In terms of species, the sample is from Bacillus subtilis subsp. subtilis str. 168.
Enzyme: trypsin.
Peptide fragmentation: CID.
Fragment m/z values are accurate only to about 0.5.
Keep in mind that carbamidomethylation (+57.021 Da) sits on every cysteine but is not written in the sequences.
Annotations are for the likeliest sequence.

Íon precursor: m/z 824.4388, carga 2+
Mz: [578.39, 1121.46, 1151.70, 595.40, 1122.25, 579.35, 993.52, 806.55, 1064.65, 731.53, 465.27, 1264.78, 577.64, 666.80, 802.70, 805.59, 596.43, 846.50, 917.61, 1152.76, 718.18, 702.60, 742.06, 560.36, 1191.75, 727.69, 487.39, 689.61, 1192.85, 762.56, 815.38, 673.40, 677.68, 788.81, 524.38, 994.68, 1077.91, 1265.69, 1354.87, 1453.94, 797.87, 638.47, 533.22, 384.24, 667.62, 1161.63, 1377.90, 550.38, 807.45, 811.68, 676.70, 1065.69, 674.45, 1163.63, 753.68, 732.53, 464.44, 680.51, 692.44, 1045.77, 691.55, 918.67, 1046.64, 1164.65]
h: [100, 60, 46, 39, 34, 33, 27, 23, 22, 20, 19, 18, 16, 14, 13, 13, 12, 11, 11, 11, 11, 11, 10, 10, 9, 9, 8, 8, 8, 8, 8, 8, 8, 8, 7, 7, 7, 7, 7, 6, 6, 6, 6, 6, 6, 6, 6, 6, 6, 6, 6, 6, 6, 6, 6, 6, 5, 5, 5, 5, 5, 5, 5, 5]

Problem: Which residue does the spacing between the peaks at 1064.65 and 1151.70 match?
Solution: They sit 87.05 apart, and that matches serine (S) (residue mass 87.03).

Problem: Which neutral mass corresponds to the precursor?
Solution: 1646.863 Da, where the mass equals 2 times (m/z − 1.00728).

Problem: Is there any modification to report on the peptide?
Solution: No modifications to list.

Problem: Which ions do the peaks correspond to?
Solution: 487.39: y4, 731.53: y6, 846.50: y7, 993.52: y8, 1064.65: y9, 1151.70: y10, 1264.78: y11, 1377.90: y12, 689.61: y12^2+, 753.68: y13^2+, 384.24: b4, 802.70: b8, 917.61: b9, 1161.63: b11, 680.51: y12-18^2+, 638.47: b7-17, 732.53: y6 iso1, 918.67: b9 iso1, 994.68: y8 iso1, 1065.69: y9 iso1, 1152.76: y10 iso1, 1265.69: y11 iso1

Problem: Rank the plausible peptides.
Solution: AAQILSAFDEDLARK, probability 0.99

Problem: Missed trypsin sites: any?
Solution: Yes, 1: after R14.

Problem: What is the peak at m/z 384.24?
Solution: At m/z 384.24: b4, corresponding to the first 4 residues (AAQI), charge 1+.